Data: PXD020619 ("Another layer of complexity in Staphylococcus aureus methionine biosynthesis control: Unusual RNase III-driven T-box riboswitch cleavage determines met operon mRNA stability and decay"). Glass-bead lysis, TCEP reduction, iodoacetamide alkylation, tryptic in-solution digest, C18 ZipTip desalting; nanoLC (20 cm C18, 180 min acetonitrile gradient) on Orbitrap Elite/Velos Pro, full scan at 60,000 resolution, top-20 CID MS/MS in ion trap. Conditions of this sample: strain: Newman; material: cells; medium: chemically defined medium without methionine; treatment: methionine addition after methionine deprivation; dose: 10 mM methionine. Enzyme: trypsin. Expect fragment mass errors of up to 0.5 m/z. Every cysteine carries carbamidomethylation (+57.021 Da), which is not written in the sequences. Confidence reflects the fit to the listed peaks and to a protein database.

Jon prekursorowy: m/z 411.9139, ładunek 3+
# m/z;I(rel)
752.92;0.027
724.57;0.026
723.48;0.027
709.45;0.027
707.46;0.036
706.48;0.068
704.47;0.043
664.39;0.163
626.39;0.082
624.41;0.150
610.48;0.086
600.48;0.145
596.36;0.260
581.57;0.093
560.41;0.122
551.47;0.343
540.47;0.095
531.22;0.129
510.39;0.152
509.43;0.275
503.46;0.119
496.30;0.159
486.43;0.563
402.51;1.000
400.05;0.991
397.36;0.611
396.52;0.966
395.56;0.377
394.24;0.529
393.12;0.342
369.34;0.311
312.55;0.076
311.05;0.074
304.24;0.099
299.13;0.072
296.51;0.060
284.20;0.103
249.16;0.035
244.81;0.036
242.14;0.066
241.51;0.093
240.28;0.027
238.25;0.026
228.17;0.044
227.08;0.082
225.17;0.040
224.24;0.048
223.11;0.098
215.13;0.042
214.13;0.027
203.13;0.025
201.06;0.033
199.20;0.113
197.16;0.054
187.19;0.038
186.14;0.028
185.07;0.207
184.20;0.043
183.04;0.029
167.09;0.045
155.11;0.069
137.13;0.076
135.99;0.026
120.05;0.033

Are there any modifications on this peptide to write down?
Yes, the peptide carries a heavy SILAC label on R2 and a heavy SILAC label on K10.

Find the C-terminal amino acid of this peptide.
Lysine (K).

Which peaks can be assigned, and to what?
{"y1 +K(+8)": 155.11, "y3 +LQ": 396.52, "y4 +L": 509.43, "y5 +T": 610.48, "b5": 624.41, "b9++": 540.47, "y6-H2O": 706.48, "a2": 240.28, "a3": 369.34}

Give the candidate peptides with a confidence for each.
TR(+10)ELNTLLQK(+8) (0.95)

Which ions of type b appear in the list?
b5 and b9.

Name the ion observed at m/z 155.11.
The ion y1 accounts for m/z 155.11: the last residue (K), charge 1+.

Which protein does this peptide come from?
Global transcriptional regulator CodY (codY, A6QGF5), residues 7 to 16.

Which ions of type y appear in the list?
y1, y3, y4 and y5.